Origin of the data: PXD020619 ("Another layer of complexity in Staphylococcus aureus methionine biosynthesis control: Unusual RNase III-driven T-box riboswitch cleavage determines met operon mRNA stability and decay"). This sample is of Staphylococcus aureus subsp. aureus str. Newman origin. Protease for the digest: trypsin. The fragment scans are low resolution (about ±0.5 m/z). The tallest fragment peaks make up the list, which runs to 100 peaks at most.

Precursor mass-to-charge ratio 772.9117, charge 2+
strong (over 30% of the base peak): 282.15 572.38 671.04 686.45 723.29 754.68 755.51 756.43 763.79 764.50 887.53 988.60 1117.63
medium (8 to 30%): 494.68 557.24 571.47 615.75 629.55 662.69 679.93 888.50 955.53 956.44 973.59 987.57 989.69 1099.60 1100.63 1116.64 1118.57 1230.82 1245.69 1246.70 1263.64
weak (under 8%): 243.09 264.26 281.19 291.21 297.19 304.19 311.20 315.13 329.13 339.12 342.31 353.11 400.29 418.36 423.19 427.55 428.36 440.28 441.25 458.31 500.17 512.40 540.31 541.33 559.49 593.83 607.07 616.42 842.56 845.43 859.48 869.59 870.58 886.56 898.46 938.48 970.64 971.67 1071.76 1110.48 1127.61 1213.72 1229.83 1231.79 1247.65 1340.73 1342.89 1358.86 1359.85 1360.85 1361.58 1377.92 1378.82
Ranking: {"VSQLETNSGGPGK[+8.0142]PR[+10.0083]": "high, 99%"}
PTMs: a heavy SILAC label on K13 and a heavy SILAC label on R15; Molecular formula: C51[13C]12H107N15[15N]6O23; Calculated monoisotopic mass: 1543.8073 Da; Precursor mass error: +1.0 ppm; Share of listed intensity explained: 69%; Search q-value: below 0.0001; Source protein: Poly(ribitol-phosphate) beta-N-acetylglucosaminyltransferase TarS (tarS, A0A0H3JPC6); Taxon: Staphylococcus aureus; Neutral mass: 1543.809 Da; Residues whose order the peaks leave open: N7-S8, P11-G12, P14-R15
Annotated peaks: 988.60 (y10); 763.79 (prec-H2O++); 1117.63 (y11); 723.29 (y14++); 671.04 (y13-H2O++); 282.15 (y2); 887.53 (y9); 686.45 (y7); 572.38 (y5); 679.93 (y13++); 1230.82 (y12); 629.55 (y6); 615.75 (y12++); 1263.64 (b13); 1099.60 (y11-H2O or a12); 989.69 (y10 isotope); 1118.57 (y11 isotope); 956.44 (b10-NH3); 1246.70 (b13-NH3); 955.53 (b10-H2O); 1245.69 (b13-H2O); 888.50 (y9 isotope); 973.59 (b10); 494.68 (y10++); 557.24 (b5); 428.36 (b4); 859.48 (b8); 418.36 (y3); 970.64 (y10-H2O); 297.19 (b3-H2O); 870.58 (y9-NH3); 869.59 (y9-H2O); 458.31 (y4-NH3); 1110.48 (b12-NH3); 559.49 (y11++); 1213.72 (y12-NH3); 540.31 (b5-NH3); 898.46 (b9-H2O); 315.13 (b3); 1231.79 (y12 isotope); 1247.65 (b13-NH3 isotope); 1127.61 (b12); 1358.86 (y13); 1359.85 (y13 isotope); 264.26 (y2-H2O); 1340.73 (y13-H2O)